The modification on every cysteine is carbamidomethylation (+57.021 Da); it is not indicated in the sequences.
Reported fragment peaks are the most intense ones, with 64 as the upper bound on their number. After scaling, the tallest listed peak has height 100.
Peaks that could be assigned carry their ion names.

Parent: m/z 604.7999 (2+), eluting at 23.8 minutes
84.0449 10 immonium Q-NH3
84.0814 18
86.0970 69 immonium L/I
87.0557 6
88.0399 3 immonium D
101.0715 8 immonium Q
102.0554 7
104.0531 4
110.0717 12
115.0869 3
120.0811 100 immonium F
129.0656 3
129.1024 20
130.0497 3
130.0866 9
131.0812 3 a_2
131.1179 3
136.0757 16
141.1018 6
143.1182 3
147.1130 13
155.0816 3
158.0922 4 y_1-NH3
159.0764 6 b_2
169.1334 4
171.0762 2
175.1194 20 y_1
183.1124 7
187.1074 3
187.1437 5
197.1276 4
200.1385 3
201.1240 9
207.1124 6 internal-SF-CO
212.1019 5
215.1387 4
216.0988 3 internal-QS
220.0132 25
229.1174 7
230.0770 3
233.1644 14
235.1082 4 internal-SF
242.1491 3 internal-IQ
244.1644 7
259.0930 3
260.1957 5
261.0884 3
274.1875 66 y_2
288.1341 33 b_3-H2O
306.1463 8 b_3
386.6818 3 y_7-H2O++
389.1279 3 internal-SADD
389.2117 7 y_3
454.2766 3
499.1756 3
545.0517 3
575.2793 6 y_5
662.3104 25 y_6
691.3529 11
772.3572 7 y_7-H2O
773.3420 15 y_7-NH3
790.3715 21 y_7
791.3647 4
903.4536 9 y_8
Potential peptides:
1) ASFIQSADDVR (very high)
PTMs: none
Monoisotopic mass: 1207.5833 Da
Precursor error: +1.6 ppm
Source protein: Pyruvate kinase (PF3D7_0626800, C6KTA4)
Species: Plasmodium falciparum

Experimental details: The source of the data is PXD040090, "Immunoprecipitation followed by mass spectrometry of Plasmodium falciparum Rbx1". Material from Plasmodium falciparum 3D7 was analysed. Experimental condition: genotype: episomal PfRbx1-myc expression; treatment: Myc-Trap immunoprecipitation; extract: anti-Myc immunoprecipitate eluate. Proteins were subjected to digestion with trypsin. Fragmentation by HCD; spectra measured on Q Exactive HF.